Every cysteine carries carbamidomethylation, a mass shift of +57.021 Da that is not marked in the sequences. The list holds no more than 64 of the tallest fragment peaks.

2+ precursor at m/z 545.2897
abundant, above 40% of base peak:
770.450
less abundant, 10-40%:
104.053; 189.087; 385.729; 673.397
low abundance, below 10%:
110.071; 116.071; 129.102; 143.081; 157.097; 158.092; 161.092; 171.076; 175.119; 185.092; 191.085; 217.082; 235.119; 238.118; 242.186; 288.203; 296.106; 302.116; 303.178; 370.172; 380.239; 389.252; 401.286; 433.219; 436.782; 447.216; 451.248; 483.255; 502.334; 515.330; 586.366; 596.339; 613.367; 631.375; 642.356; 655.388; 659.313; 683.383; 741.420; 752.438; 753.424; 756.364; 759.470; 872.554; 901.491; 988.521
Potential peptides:
1) TSMPSANIIR [0.99]
Mods: none | Formula: C45H80N14O15S | Calculated monoisotopic mass: 1088.5648 Da | Matched intensity: 77% | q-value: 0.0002 | Measured neutral mass: 1088.565 Da
Annotation: {"M immonium": 104.053, "int PS-28": 157.097, "y1-17": 158.092, "a2": 161.092, "b2-18": 171.076, "y1": 175.119, "int PS": 185.092, "b2": 189.087, "y2": 288.203, "b3-18": 302.116, "int PSAN": 370.172, "y7^2": 385.729, "y3": 401.286, "y8^2": 451.248, "int PSANI": 483.255, "y4": 515.330, "y5": 586.366, "int PSANII": 596.339, "y6-18": 655.388, "y6": 673.397, "y7-18": 752.438, "y7-17": 753.424, "y7": 770.450, "y8": 901.491, "y9": 988.521}
Probably co-isolated: RFPEEPHVPLEQR, charge 3, m/z 545.29; its peaks: y2 303.178, y5 642.356, b5 659.313, y6 741.420, b6 756.364

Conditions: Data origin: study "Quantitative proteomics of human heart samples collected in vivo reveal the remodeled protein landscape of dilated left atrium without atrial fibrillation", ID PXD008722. Species: Homo sapiens. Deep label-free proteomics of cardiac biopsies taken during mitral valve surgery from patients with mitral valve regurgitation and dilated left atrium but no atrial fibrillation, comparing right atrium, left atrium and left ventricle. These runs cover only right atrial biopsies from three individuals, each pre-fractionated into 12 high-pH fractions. Sample conditions: material: right atrium biopsy; clinical group: mitral valve regurgitation; fraction: 1. Digest: trypsin. MS/MS on Q Exactive, fragmentation by HCD.